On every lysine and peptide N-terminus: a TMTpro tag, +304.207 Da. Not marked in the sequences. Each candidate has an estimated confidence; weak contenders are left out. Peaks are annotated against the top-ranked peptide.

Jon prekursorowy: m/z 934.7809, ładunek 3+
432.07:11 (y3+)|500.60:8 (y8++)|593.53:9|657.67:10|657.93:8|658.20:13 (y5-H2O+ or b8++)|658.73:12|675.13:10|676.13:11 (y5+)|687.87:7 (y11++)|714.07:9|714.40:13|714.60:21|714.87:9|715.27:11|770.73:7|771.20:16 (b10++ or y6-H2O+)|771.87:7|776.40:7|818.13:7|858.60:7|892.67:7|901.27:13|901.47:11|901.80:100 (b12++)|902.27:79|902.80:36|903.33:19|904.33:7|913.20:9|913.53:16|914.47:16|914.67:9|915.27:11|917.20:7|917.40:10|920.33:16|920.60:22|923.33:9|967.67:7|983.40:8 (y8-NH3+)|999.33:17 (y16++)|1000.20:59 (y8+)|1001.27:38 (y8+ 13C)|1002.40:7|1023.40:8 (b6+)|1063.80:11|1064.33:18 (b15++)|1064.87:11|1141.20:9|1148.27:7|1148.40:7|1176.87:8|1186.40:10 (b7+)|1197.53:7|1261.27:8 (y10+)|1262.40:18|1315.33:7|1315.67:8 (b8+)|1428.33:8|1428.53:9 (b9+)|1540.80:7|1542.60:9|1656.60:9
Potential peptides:
* EQQN(deam)AFYEILNM(ox)PNLN(deam)EEQR	long shot, 20%
* EQQN(deam)AFYEILNM(ox)PN(deam)LNEEQR	long shot, 20%
* EQ(deam)QNAFYEILNM(ox)PNLN(deam)EEQR	long shot, 10%
* EQQ(deam)NAFYEILNM(ox)PNLN(deam)EEQR	long shot, 10%
* other	toss-up, 40%
Positional isomers that this scan does not fully resolve.

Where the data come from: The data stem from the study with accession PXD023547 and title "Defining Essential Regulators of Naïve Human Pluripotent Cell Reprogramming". Organism: Homo sapiens. Experimental condition: material: pluripotent stem cell chromatin; extract: anti-PCGF3+5 chromatin immunoprecipitation (RIME). Digestion of the proteins employed trypsin. For these measurements the instrument was Orbitrap Fusion Lumos and fragmentation was done by CID. Expect fragment mass errors of up to 0.5 m/z.